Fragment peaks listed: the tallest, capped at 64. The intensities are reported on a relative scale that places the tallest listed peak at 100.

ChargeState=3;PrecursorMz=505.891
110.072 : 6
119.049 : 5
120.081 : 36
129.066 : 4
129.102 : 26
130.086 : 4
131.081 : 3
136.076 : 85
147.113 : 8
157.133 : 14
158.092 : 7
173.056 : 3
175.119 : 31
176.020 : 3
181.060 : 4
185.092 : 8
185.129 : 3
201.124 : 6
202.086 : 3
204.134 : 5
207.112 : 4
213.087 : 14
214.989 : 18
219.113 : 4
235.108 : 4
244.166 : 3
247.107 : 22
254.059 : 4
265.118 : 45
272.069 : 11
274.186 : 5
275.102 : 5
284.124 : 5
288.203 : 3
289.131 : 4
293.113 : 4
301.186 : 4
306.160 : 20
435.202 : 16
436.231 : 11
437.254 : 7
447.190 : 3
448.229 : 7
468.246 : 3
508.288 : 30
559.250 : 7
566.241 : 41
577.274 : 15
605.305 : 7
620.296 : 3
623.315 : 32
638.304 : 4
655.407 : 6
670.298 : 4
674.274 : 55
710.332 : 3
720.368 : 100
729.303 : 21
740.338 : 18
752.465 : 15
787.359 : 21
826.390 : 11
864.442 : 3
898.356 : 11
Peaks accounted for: y1 +R (175.119), y2 +M (306.160), y3 +E (435.202), y4 +M (566.241), y5 +Y (729.303), b5 (559.250), b6 +D (674.274), b7 +L (787.359), y1-NH3 (158.092), y2-NH3 (289.131), imm. Y (136.076)
Candidates, best first:
- TREGN[+0.9840]DLYMEMR (0.95)
PTMs: deamidation on N5
Calculated monoisotopic mass: 1514.6494 Da
Neutral mass: 1514.651 Da
Order not fixed by the main ion series: T1-N5

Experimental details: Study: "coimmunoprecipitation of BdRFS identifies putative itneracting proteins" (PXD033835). The sample originates from Brachypodium distachyon. Experimental condition: material: leaf; health: healthy; extract: co-immunoprecipitation eluate, in-gel trypsin digest. Cleavage enzyme: trypsin. Analysis was carried out on Q Exactive HF. Fragment peaks have been charge-reduced to 1+ wherever their charge could be determined.